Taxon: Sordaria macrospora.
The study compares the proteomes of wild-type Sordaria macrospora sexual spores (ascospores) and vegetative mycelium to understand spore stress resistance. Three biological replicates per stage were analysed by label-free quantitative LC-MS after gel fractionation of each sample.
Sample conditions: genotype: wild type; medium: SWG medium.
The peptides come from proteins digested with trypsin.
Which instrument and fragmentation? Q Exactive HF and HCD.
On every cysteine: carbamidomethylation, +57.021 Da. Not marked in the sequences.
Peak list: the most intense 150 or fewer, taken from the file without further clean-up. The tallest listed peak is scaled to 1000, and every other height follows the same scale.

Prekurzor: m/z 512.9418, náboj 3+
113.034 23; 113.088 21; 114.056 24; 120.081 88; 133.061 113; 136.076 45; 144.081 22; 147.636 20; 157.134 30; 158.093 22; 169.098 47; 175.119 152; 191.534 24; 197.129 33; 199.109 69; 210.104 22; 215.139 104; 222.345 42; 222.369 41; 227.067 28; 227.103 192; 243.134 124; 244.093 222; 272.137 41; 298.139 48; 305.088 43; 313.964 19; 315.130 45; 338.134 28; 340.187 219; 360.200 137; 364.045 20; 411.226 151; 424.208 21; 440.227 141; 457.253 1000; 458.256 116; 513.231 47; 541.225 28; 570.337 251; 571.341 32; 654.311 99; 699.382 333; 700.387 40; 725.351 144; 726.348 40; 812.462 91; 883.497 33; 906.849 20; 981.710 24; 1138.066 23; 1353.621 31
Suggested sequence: DQAPELAIEIPANR
Estimated confidence: very high, 99%
Mass error: +6.0 ppm | Matched intensity: 84% | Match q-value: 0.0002 | Protein match: phenylalanine--tRNA ligase (SMACR_05125, A0A8S8ZUV8) | Location: 48-61 | Neutral mass: 1535.804 Da | Residues whose order the peaks leave open: D1-Q2, P4-E5, A12-N13
Fragment annotation:
158.093 → y1-NH3
169.098 → AP internal
175.119 → y1
199.109 → PE-CO internal
215.139 → EL-CO internal
227.067 → b2-NH3
227.103 → PE internal
243.134 → EL internal
244.093 → b2
272.137 → y2-NH3
298.139 → APE internal
315.130 → b3
340.187 → PEL internal
360.200 → y3
411.226 → APEL internal
440.227 → y4-NH3
457.253 → y4
458.256 → y4 M+1
513.231 → a5
541.225 → b5
570.337 → y5
571.341 → y5 M+1
654.311 → b6
699.382 → y6
700.387 → y6 M+1
725.351 → b7
726.348 → b7 M+1
812.462 → y7
883.497 → y8